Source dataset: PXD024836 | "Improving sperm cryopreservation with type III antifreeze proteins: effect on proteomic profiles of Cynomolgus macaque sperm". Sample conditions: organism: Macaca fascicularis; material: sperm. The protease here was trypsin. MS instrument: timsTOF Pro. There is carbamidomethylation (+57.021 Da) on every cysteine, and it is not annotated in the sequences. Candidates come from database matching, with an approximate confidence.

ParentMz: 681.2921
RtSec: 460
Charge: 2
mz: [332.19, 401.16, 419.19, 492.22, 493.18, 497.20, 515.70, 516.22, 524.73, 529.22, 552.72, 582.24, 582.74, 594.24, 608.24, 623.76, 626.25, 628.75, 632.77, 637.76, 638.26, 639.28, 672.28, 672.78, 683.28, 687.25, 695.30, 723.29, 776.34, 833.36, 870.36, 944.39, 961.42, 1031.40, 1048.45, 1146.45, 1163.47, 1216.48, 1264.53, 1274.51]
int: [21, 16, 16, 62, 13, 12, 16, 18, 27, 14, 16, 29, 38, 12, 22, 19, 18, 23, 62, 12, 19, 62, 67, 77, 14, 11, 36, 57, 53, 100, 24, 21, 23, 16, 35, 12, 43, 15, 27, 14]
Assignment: PTDSQGHFCGQK (99%)
Mods: only the fixed ones
Explained intensity: 83%
Cleavages seen: 10 of 11
Observed mass: 1360.570 Da
Specificity: one end was not made by the enzyme
Order taken from the database: G10-Q11
Peak identities: y3 at 332.19, b4 at 401.16, y4 at 492.22, int FCGQ at 493.18, b9^2+ at 515.70, y9-NH3^2+ at 516.22, y9^2+ at 524.73, b5 at 529.22, y10^2+ at 582.24, y10^2+ isotope at 582.74, b11^2+ at 608.24, y11-H2O^2+ at 623.76, y11^2+ at 632.77, y5 at 639.28, p-H2O^2+ at 672.28, p-NH3^2+ at 672.78, a7 at 695.30, b7 at 723.29, y6 at 776.34, y7 at 833.36, b8 at 870.36, y8-NH3 at 944.39, y8 at 961.42, y9 at 1048.45, y10-NH3 at 1146.45, y10 at 1163.47, y11 at 1264.53